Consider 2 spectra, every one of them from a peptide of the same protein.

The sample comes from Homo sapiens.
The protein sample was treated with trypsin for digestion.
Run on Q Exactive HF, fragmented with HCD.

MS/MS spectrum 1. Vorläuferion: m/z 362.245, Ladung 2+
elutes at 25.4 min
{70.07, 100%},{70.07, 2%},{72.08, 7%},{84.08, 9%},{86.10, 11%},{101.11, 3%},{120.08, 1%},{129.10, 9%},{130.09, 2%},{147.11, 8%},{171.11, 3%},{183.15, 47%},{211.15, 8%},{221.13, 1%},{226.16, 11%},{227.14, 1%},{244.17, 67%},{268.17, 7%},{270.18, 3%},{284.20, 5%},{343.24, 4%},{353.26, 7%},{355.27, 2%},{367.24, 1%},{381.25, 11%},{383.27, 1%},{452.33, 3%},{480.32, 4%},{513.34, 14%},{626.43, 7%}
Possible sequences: {"PIGLVPK": 0.99}
Ion assignments:
147.11  y1
244.17  y2
343.24  y3
513.34  y5
626.43  y6
211.15  b2
268.17  b3
381.25  b4
480.32  b5
129.10  y1-H2O
130.09  y1-NH3
226.16  y2-H2O
183.15  a2
353.26  a4
452.33  a5
171.11  internal IG
270.18  internal GLV
284.20  internal IGL
367.24  internal GLVP
383.27  internal IGLV
70.07  immonium P
72.08  immonium V
84.08  immonium K-NH3
86.10  immonium L/I
101.11  immonium K

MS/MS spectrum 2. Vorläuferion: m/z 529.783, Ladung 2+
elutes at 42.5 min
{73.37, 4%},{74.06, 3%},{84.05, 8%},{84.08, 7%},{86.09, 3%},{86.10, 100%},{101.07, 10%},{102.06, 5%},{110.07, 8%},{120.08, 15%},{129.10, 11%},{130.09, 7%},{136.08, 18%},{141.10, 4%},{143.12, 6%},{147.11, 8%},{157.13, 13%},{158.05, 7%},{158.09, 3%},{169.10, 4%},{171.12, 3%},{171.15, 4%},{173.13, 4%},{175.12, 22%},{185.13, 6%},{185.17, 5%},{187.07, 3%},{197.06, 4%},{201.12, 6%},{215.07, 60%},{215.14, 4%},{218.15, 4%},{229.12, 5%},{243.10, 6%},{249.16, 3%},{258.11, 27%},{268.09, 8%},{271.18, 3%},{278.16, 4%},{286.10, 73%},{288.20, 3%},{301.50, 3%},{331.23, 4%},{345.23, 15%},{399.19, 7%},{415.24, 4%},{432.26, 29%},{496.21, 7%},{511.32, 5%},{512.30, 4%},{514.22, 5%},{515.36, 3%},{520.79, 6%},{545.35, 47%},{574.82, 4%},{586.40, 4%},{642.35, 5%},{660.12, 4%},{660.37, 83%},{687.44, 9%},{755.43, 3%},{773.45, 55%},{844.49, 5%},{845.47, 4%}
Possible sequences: {"(fo)-EGALDLSGLR": 0.90}
Ion assignments:
175.12  y1
288.20  y2
345.23  y3
432.26  y4
545.35  y5
660.37  y6
773.45  y7
844.49  y8
158.05  b1
215.07  b2
286.10  b3
399.19  b4
514.22  b5
158.09  y1-NH3
271.18  y2-NH3
415.24  y4-NH3
642.35  y6-H2O
755.43  y7-H2O
197.06  b2-H2O
268.09  b3-H2O
496.21  b5-H2O
187.07  a2
258.11  a3
157.13  internal AL-CO
173.13  internal LS-CO
185.13  internal AL
201.12  internal LS
229.12  internal LD
84.05  immonium E-H2O
86.10  immonium L/I
102.06  immonium E

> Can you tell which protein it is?
Phosphoenolpyruvate carboxykinase [GTP], mitochondrial (PCK2, Q16822).

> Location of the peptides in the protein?
PIGLVPK (572-578), EGALDLSGLR (579-588).

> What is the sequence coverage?
Sequence coverage is 3% (17 of 640 residues).